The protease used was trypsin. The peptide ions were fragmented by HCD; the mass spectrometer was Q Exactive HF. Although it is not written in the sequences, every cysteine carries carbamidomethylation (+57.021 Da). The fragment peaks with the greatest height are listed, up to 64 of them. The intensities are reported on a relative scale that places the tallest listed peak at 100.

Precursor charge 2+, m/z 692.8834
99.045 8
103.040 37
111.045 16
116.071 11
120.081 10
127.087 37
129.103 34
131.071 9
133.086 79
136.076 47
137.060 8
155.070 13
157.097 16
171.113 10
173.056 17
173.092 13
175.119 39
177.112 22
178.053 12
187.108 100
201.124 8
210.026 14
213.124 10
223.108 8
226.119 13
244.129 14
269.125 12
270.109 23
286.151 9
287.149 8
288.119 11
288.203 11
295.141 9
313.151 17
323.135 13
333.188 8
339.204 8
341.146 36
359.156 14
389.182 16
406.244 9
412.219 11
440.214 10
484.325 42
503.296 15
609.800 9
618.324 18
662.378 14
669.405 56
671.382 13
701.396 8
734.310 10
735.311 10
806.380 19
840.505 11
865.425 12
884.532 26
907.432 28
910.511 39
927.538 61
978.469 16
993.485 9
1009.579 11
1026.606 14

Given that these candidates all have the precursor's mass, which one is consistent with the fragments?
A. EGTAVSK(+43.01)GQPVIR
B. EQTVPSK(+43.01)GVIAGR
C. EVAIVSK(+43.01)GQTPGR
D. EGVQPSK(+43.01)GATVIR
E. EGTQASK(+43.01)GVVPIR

Option A, EGTAVSK(+43.01)GQPVIR.

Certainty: highly likely
Annotation: {"927.538": "y8", "669.405": "y6", "484.325": "y4", "910.511": "y8-17", "175.119": "y1", "341.146": "b4-18", "270.109": "b3-18", "1026.606": "y9", "359.156": "b4", "1009.579": "y9-17", "288.203": "y2", "288.119": "b3", "840.505": "y7", "440.214": "b5-18"}